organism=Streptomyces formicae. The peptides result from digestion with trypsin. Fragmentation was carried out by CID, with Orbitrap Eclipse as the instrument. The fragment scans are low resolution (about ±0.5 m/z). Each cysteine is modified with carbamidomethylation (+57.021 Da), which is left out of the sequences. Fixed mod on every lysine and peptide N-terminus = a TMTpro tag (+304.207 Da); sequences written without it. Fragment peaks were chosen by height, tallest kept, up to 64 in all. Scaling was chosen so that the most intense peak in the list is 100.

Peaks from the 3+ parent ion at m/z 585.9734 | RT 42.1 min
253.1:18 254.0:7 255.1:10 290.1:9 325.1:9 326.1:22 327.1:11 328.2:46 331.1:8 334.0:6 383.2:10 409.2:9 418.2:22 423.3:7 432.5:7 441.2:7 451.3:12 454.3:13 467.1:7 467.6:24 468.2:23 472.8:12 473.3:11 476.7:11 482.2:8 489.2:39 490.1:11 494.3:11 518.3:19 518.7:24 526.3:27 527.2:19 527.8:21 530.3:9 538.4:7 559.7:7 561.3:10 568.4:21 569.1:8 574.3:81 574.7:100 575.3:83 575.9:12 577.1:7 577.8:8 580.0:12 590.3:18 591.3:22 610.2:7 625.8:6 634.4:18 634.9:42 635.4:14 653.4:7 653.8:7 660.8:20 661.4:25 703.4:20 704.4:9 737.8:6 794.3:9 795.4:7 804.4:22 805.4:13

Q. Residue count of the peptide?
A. It contains 14 residues.

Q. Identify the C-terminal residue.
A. Arginine, i.e. R.

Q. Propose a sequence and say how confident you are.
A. {"TTTADSATITAQDR": "99%"}

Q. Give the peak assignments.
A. 574.7 y11^2, 489.2 y4, 418.2 y3, 804.4 y7, 703.4 y6, 634.4 b10^2, 590.3 y5, 805.4 y7 iso1, 580.0 precursor-H2O^3, 476.7 b7^2, 490.1 y4 iso1, 290.1 y2, 704.4 y6 iso1

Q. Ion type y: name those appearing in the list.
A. y2, y3, y4, y5, y6, y7 and y11.

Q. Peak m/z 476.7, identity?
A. The annotation at m/z 476.7 is b7^2, which stands for the first 7 residues (TTTADSA), charge 2+.

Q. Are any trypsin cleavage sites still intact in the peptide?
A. Missed cleavages: none.

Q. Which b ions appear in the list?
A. b7 and b10.